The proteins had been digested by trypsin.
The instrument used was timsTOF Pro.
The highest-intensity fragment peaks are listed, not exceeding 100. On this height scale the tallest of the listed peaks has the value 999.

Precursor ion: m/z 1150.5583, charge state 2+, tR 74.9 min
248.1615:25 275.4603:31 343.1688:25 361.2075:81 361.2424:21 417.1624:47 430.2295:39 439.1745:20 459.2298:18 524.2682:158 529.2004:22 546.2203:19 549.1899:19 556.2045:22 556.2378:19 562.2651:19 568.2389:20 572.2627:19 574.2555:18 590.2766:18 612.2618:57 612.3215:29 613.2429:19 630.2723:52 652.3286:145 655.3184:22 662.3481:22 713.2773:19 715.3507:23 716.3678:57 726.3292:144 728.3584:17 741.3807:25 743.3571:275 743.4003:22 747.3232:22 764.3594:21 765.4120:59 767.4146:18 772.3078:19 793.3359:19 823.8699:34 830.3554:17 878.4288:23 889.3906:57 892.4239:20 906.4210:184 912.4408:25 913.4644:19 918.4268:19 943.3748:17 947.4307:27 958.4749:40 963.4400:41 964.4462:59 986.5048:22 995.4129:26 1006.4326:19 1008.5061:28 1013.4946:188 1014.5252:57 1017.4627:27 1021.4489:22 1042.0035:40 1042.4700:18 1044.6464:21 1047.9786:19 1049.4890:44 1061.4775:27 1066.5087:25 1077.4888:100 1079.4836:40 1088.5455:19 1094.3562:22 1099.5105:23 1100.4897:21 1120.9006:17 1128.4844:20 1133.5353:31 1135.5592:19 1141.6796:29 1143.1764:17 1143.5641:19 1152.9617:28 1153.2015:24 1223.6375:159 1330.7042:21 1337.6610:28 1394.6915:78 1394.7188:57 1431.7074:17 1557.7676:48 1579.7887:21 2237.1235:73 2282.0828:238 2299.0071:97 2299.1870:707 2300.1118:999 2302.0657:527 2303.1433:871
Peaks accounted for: y3 (361.2075), PITM[Oxidation] internal (459.2298), y4 (524.2682), b6-H2O (612.2618), y10(2+) (612.3215), b6-NH3 (613.2429), b6 (630.2723), y5 (652.3286), b7-NH3 (726.3292), b7 (743.3571), y6 (765.4120), a8 (878.4288), b8-NH3 (889.3906), b8 (906.4210), y7 (912.4408), b9 (963.4400), y8 (1013.4946), a10 (1049.4890), b10 (1077.4888), y10 (1223.6375), y12-CH4SO (1330.7042), y11 (1337.6610), y12 (1394.6915), y13 (1557.7676), p (2300.1118)
Peptide: AVDTENIYGNPITM[Oxidation]IQYDVK 0.99
PTMs: oxidation on M14; Molecular formula: C101H158N24O35S; Mass error: -0.9 ppm; Bond coverage: 11 of 19; Residues whose order the peaks leave open: A1-N6, P11-I12, D18-K20